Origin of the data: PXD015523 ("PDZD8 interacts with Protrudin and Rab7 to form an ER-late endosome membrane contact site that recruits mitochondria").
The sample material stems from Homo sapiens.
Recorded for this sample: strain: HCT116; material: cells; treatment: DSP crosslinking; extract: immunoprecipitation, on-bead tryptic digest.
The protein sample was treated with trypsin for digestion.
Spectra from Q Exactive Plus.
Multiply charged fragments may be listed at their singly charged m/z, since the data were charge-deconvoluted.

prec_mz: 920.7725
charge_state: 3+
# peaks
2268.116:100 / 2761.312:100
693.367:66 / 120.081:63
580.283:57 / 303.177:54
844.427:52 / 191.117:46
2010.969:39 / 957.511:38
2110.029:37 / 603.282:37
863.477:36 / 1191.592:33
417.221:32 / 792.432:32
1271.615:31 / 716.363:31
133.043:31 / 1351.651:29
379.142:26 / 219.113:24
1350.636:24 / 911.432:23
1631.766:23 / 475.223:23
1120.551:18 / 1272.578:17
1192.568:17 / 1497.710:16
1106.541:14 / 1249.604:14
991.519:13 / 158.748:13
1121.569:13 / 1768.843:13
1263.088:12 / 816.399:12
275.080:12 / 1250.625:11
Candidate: FAC[+57.0215]NGTVIEHPEYGEVIQLQGDQR [confident]
Bonds covered: 13 of 23; Neutral mass: 2759.296 Da
Annotation: 120.08 -> imm F; 133.04 -> imm C(cam); 191.12 -> a2+; 219.11 -> b2+; 275.08 -> int(C[+57.0215]N); 303.18 -> y2+; 379.14 -> b3+; 475.22 -> y4+; 603.28 -> y5+; 716.36 -> y6+; 816.40 -> y14++; 844.43 -> y7+; 957.51 -> y8+; 1191.59 -> y21++; 1263.09 -> y22-NH3++; 1271.62 -> y22++; 1768.84 -> y15+; 2010.97 -> y17+; 2110.03 -> y18+; 2268.12 -> y20+